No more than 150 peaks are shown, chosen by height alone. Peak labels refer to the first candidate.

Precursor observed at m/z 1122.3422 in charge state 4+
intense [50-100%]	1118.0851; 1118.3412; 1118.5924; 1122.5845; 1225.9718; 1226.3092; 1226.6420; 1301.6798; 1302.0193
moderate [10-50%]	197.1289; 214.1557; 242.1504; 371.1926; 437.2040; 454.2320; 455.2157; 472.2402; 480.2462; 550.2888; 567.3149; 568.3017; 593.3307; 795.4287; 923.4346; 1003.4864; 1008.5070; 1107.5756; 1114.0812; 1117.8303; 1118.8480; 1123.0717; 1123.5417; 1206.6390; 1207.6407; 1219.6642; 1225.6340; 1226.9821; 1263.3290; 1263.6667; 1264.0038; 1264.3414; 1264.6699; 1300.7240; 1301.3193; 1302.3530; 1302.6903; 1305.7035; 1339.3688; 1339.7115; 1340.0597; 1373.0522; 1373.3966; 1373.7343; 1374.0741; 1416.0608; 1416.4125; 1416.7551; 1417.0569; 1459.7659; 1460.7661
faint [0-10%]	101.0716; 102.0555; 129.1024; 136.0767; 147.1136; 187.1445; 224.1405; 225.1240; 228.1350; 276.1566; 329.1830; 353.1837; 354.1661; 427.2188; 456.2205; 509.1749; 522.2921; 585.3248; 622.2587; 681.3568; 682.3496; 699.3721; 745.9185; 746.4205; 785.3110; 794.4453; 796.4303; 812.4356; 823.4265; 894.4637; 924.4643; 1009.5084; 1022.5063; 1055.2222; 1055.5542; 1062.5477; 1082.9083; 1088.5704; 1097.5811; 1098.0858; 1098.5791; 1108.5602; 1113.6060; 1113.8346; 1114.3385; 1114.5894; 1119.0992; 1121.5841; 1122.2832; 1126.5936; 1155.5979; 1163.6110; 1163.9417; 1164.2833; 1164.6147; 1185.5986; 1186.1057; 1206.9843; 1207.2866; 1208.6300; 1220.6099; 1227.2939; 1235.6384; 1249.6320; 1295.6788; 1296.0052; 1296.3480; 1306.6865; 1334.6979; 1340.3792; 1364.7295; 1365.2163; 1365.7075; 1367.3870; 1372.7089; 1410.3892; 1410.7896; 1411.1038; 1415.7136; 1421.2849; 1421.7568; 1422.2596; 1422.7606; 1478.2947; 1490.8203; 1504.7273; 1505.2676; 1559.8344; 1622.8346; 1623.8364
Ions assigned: 101.0716 = a1; 102.0555 = immonium E; 129.1024 = y1-H2O; 136.0767 = immonium Y; 147.1136 = y1; 214.1557 = a2; 224.1405 = b2-H2O; 225.1240 = b2-NH3; 228.1350 = IN internal; 242.1504 = b2; 276.1566 = y2; 329.1830 = TIN internal; 353.1837 = b3-H2O; 354.1661 = b3-NH3; 371.1926 = b3; 454.2320 = b4-H2O; 455.2157 = b4-NH3; 456.2205 = b4-NH3 M+1; 472.2402 = b4; 480.2462 = y4; 567.3149 = b5-H2O; 568.3017 = b5-NH3; 585.3248 = b5; 593.3307 = y5; 681.3568 = b6-H2O; 682.3496 = b6-NH3; 699.3721 = b6; 745.9185 = y14(2+); 746.4205 = y14(2+) M+1; 794.4453 = b7-H2O; 795.4287 = b7-NH3; 796.4303 = b7-NH3 M+1; 823.4265 = y7; 894.4637 = y8; 1008.5070 = y9; 1009.5084 = y9 M+1; 1082.9083 = y28(3+); 1088.5704 = y20-H2O(2+); 1097.5811 = y20(2+); 1098.0858 = y20(2+) M+1; 1098.5791 = y20(2+) M+2; 1107.5756 = y10; 1117.8303 = p-H2O(4+); 1118.0851 = p-NH3(4+); 1118.3412 = p-NH3(4+) M+1; 1118.5924 = p-NH3(4+) M+2; 1118.8480 = p-NH3(4+) M+3; 1163.6110 = y30(3+); 1163.9417 = y30(3+) M+1; 1164.2833 = y30(3+) M+2; 1164.6147 = y30(3+) M+3; 1206.6390 = y11; 1207.6407 = y11 M+1; 1225.6340 = y32(3+); 1225.9718 = y32(3+) M+1; 1226.3092 = y32(3+) M+2; 1226.6420 = y32(3+) M+3; 1263.3290 = y33(3+); 1263.6667 = y33(3+) M+1; 1264.0038 = y33(3+) M+2; 1264.3414 = y33(3+) M+3; 1301.3193 = y34(3+); 1305.7035 = y12; 1364.7295 = y24(2+); 1372.7089 = y36(3+); 1373.0522 = y36(3+) M+1; 1373.3966 = y36(3+) M+2; 1373.7343 = y36(3+) M+3; 1415.7136 = y37(3+); 1421.2849 = y25(2+); 1490.8203 = y14
Potential peptides:
#1 QLETINIGELEEYILKYKDAFQVEEGKVVVNATEIGFEK - 99%
Mods: none | Chemical formula: C204H321N47O66 | Calculated mass: 4485.3207 Da | Mass error: +4.2 ppm | Backbone bonds with an ion: 22 of 38 | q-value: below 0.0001 | Precursor neutral mass: 4485.340 Da | Residues the ladder does not order: Q1-L2, G8-E9, L10-E11, E12-I14, K16-D19, A20-E25, G26-K27, T33-E34, G36-F37

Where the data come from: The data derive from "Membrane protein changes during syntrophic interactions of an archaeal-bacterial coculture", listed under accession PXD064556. Species listed for the study: Nitratidesulfovibrio vulgaris str. Hildenborough and Methanococcus maripaludis S2. Recorded for this sample: treatment: monoculture; material: whole cells; medium: CCMA medium, anaerobic, 37 °C; time: stationary phase. The protease here was trypsin. The mass spectrometer used was Orbitrap Exploris 480, with HCD as the fragmentation method.